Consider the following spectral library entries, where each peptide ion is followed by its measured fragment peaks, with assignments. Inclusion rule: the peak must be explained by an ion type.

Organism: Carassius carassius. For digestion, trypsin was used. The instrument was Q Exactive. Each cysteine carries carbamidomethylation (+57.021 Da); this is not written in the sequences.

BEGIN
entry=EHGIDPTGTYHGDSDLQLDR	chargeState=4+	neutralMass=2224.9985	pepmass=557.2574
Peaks
175.12 = 44 = y(1)+
249.10 = 38 = b(2)-H2O+
267.11 = 34 = b(2)+
290.15 = 12 = y(2)+
306.12 = 11 = b(3)-H2O+
324.13 = 10 = b(3)+
403.23 = 100 = y(3)+
419.20 = 6 = b(4)-H2O+
513.27 = 9 = y(4)-H2O+
514.26 = 36 = y(4)-NH3+
531.29 = 87 = y(4)+
534.23 = 60 = b(5)-H2O+
552.24 = 42 = b(5)+
578.27 = 10 = y(10)++
644.37 = 13 = y(5)+
690.80 = 11 = b(13)++
738.84 = 14 = y(13)++
782.82 = 32 = b(15)-H2O++
789.36 = 10 = y(14)++
791.82 = 35 = b(15)++
848.37 = 10 = b(16)++
961.47 = 10 = y(8)+
1018.48 = 14 = y(9)+
END
Confidence: 0.99